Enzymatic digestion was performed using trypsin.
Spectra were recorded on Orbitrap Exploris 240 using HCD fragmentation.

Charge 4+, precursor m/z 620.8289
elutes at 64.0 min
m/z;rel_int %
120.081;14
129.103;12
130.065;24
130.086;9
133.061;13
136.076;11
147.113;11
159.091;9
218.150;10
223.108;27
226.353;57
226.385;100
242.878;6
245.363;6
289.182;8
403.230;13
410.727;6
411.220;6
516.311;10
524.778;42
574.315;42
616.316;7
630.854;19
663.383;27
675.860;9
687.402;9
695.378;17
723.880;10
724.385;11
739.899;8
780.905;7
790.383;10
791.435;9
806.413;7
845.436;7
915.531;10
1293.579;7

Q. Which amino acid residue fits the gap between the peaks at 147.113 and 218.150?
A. Observed 71.037, residue mass 71.037, matched to alanine (A).

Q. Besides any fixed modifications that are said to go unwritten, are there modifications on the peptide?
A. Nope.

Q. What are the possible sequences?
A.
- VRLGEHNIEVLEGNEQFINAAK: high

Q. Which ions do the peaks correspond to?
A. b2-NH3^2 = 120.081, y1-H2O = 129.103, y1-NH3 = 130.086, y1 = 147.113, y2 = 218.150, y3 = 289.182, y4 = 403.230, y5 = 516.311, b9^2 = 524.778, b10^2 = 574.315, prec-H2O^4 = 616.316, b11^2 = 630.854, y6 = 663.383, b12^2 = 695.378, b13^2 = 723.880, b13^2 M+1 = 724.385, b14^2 = 780.905, y7 = 791.435, b7 = 806.413, b15^2 = 845.436

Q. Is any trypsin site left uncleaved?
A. 1 missed: after R2.

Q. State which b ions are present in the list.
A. b7, b9, b10, b11, b12, b13, b14 and b15.

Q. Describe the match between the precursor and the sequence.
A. Calculation gives m/z 620.8278, hence an error of +1.8 ppm.